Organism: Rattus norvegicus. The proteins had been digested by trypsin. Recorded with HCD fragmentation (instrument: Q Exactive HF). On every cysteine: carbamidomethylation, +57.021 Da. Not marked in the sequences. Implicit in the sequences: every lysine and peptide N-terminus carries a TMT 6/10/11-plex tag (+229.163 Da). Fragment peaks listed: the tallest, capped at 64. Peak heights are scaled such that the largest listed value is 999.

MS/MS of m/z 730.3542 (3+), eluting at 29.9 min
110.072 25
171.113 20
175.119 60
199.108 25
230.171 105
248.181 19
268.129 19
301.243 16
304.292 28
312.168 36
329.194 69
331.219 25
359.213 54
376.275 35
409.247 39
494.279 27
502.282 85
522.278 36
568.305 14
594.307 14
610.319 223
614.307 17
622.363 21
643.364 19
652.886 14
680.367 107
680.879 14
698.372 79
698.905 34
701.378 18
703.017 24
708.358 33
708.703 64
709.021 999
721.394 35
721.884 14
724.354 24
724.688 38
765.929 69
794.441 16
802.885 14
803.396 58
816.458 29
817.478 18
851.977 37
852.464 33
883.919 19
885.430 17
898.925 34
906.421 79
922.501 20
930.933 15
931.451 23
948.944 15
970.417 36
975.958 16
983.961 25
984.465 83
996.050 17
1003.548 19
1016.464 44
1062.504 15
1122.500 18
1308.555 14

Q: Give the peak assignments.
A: 175.119 is y1+ | 329.194 is y3+ | 409.247 is y5++ | 1003.548 is y7+ | 502.282 is y7++ | 610.319 is y9++ | 359.213 is b1+ | 522.278 is b2+ | 708.358 is b3+ | 970.417 is b5+ | 930.933 is b11++ | 312.168 is y3-NH3+ | 906.421 is b5-CH4SO+ | 1122.500 is b7-CH4SO+ | 1308.555 is b9-CH4SO+ | 331.219 is a1+ | 494.279 is a2+ | 680.367 is a3+ | 709.021 is prec-CH4SO+++ | 724.354 is prec-H2O+++ | 230.171 is tag ion | 724.688 is prec-H2O+++ iso1

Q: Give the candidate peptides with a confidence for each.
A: EYWM[+15.9949]DSEGEMKPGR
Certainty: almost certain, 99%

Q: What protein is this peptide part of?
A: Activated RNA polymerase II transcriptional coactivator p15 (Sub1, Q63396), residues 87 to 100.

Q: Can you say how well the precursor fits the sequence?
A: Calculated m/z 730.3518 implies an error of +3.3 ppm.

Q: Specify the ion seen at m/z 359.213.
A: That peak, m/z 359.213, is b1+: the first residue (E), charge 1+.

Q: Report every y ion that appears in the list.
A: y1, y3, y5, y7 and y9.